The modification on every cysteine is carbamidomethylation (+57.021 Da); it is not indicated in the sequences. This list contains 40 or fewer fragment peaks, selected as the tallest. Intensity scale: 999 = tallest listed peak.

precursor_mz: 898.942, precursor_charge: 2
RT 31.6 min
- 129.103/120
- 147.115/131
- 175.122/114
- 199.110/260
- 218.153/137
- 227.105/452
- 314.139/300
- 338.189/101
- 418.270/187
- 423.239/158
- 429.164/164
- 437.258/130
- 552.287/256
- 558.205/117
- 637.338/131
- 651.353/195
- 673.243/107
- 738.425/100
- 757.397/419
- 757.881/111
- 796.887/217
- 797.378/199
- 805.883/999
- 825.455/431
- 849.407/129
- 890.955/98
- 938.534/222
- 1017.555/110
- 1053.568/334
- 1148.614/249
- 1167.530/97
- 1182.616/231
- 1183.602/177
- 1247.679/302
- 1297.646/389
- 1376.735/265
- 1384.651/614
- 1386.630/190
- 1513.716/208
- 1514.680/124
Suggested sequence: VSPESN(+0.98)EDISTTVVYR (98%)
Monoisotopic mass: 1795.8476 Da | Share of listed intensity explained: 55% | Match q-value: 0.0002 | Protein: Isoform 3 of Glutaminase kidney isoform, mitochondrial (GLS, O94925-3) | Protein positions: 575-590 | Species: Homo sapiens | Order not fixed by the main ion series: E4-S5, T11-V13
Assigned peaks: 805.883 is y14²⁺, 227.105 is int PE, 825.455 is y7, 1297.646 is y11, 1053.568 is y9, 314.139 is int SPE, 199.110 is int PE-CO, 1182.616 is y10, 938.534 is y8, 796.887 is y14-H2O²⁺, 1513.716 is y13, 797.378 is y14-NH3²⁺, 429.164 is int PESN(+0.98), 437.258 is y3, 849.407 is y15²⁺, 175.122 is y1, 673.243 is int PESN(+0.98)ED, 338.189 is y2, 738.425 is y6

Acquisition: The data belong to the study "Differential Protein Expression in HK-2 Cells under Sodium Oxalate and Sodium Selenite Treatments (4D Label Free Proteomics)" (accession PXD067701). The sample originates from Homo sapiens. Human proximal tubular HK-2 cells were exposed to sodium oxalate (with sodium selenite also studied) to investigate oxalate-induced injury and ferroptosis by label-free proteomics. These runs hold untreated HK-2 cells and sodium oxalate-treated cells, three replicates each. Sample details: strain: HK-2; material: cells. Proteolysis: trypsin. Fragment spectra were generated by HCD and measured on Q Exactive.